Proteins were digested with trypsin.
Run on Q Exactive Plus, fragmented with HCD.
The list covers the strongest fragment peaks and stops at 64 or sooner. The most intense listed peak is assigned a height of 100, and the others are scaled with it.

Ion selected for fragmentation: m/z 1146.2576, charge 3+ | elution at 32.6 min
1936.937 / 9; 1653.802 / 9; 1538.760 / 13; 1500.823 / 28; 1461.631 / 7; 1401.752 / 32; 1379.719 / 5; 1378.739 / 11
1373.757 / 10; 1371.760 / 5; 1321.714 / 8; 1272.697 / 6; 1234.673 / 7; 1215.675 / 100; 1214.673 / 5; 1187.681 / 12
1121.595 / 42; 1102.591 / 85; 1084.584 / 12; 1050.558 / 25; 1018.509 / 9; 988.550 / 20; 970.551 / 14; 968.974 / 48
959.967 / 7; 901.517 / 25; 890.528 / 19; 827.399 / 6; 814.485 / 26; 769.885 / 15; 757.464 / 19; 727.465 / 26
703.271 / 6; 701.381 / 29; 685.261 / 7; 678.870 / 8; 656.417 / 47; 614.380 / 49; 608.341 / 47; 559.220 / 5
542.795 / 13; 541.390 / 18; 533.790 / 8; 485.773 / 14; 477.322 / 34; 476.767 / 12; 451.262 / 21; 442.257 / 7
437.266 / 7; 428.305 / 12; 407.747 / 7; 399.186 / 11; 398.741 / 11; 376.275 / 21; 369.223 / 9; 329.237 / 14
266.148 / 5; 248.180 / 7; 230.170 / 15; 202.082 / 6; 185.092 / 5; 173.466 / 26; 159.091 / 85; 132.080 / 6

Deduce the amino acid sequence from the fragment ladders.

For precursor m/z 1146.2576 and charge 3+: neutral mass 3435.751 Da.

y series, reading in from the C-terminus, initial value water plus a proton (19.018):
y1 376.275: +357.257 = K(+229.16)
y2 477.322: +101.047 = T
y3 614.380: +137.058 = H
y4 727.465: +113.085 = L/I
y5 890.528: +163.063 = Y
y6 1050.558: +160.030 = C(+57.02)
y7 1121.595: +71.037 = A
y8 1234.673: +113.078 = L/I
y9 1321.714: +87.041 = S
y10 1378.739: +57.025 = G
y11 1538.760: +160.021 = C(+57.02)
y12 1653.802: +115.042 = D
y? 1936.937: +283.135 = a gap that may be P + W (this step gives no order)
MH+ minus the last y ion: 1499.82 = an unresolved gap

b series, N-terminal residue first, counted from a proton (1.007):
b1 329.237: +328.230 = V with the terminal +229.16
b2 428.305: +99.068 = V
b3 541.390: +113.085 = L/I
b4 656.417: +115.027 = D
b5 757.464: +101.047 = T
b6 814.485: +57.021 = G
b7 901.517: +87.032 = S
b8 988.550: +87.033 = S
b9 1102.591: +114.041 = N
b10 1215.675: +113.084 = L/I
b11 1401.752: +186.077 = W
b12 1500.823: +99.071 = V

Reading, N- to C-terminus: (+229.16)-VVLDTGSSNLWV<gap 283.135>DC(+57.02)GSLAC(+57.02)YLHTK(+229.16) (unresolved stretches are given as masses). Any L could be I.

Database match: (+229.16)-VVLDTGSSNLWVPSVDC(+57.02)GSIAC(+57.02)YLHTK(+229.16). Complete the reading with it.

283.135: PSV, 283.153 by calculation
Its calculated mass is 3435.757 Da, and the precursor gives 3435.751.

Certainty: 99%
Peak identities:
imm W	159.09
internal PS	185.09
internal SN	202.08
whole tag	230.17
b1	329.24
y1	376.28
internal PSVD	399.19
b2	428.31
y2	477.32
b3	541.39
internal PSVDC(+57.02)	559.22
y3	614.38
b4	656.42
y4	727.47
b5	757.46
y11(2+)	769.89
b6	814.49
y12(2+)	827.40
y5	890.53
b7	901.52
y15-H2O(2+)	959.97
y15(2+)	968.97
b8	988.55
y16(2+)	1018.51
y6	1050.56
b9-H2O	1084.58
b9	1102.59
y7	1121.60
a10	1187.68
b10	1215.68
y8	1234.67
y9	1321.71
a11	1373.76
y10	1378.74
b11	1401.75
b12	1500.82
y11	1538.76
y12	1653.80
y15	1936.94